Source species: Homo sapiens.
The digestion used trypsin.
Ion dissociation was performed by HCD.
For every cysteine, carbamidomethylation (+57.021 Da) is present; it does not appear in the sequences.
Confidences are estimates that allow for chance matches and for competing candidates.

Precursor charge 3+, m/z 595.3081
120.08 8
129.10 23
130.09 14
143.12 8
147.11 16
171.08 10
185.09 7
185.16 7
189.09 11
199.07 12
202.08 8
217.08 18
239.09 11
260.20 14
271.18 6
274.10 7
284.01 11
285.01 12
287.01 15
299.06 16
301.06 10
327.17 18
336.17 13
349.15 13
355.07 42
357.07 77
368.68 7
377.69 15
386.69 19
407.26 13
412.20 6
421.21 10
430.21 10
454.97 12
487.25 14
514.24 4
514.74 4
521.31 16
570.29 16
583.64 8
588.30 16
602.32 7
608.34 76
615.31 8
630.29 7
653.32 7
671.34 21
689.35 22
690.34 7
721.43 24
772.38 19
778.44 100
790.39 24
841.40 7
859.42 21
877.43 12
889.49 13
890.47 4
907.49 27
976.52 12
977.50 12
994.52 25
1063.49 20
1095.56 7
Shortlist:
1) KAASETTTSEGLSNFLK: 99%
Modified residues: none | Elemental formula: C76H126N20O29 | Monoisotopic mass: 1782.9000 Da | Precursor mass error: +1.4 ppm | Cleavages seen: 13 of 16 | Measured neutral mass: 1782.902 Da | Residues whose order the peaks leave open: K1-A3, S4-E5
What each peak is: 120.08 imm F, 129.10 y1-H2O, 130.09 y1-NH3, 147.11 y1, 171.08 internal-TS-H2O, 189.09 internal-TS, 199.07 internal-SE-H2O, 202.08 internal-SN, 217.08 internal-SE, 260.20 y2, 271.18 b3, 274.10 internal-SEG, 336.17 b7-H2O^2, 349.15 internal-SNF, 386.69 b8-H2O^2, 407.26 y3, 430.21 b9-H2O^2, 487.25 b5, 521.31 y4, 570.29 b6-H2O, 588.30 b6, 608.34 y5, 671.34 b7-H2O, 689.35 b7, 721.43 y6, 772.38 b8-H2O, 778.44 y7, 790.39 b8, 859.42 b9-H2O, 877.43 b9, 907.49 y8, 976.52 y9-H2O, 977.50 y9-NH3, 994.52 y9, 1063.49 b11, 1095.56 y10